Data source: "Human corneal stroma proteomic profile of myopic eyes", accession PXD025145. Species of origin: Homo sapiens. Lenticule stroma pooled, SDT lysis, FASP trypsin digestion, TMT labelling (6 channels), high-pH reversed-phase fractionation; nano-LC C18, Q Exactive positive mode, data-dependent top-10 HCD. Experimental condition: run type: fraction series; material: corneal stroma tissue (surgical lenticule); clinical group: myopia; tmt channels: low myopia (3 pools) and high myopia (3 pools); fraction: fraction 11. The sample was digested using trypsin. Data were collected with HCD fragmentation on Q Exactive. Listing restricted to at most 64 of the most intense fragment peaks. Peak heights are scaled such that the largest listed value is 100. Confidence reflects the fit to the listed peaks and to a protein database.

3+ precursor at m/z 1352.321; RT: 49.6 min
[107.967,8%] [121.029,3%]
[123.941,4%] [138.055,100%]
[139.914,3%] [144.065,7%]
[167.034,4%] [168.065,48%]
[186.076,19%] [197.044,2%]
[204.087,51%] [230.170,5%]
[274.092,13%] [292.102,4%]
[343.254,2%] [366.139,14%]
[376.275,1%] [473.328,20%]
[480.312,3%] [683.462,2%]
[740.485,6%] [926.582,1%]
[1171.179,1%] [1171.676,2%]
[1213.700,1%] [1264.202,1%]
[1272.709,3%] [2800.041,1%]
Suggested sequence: (tmt)-LHINHNNLTESVGPLPK(tmt), glycosylated (about 1712 Da of glycan, composition uncertain), taking the precursor as the M+2 isotope peak
Reliability: 90%
Peak annotations:
y1	376.275
y2	473.328
y4	683.462
y5	740.485
y7	926.582
b1	343.254
b2	480.312
oxonium HexNAc fragment	138.055
oxonium HexNAc fragment	144.065
oxonium HexNAc-2H2O	168.065
oxonium HexNAc-H2O	186.076
oxonium HexNAc	204.087
oxonium HexHexNAc	366.139
Y0++	1171.179
Y1++	1272.709
whole tag	230.170
Y0++ isotope	1171.676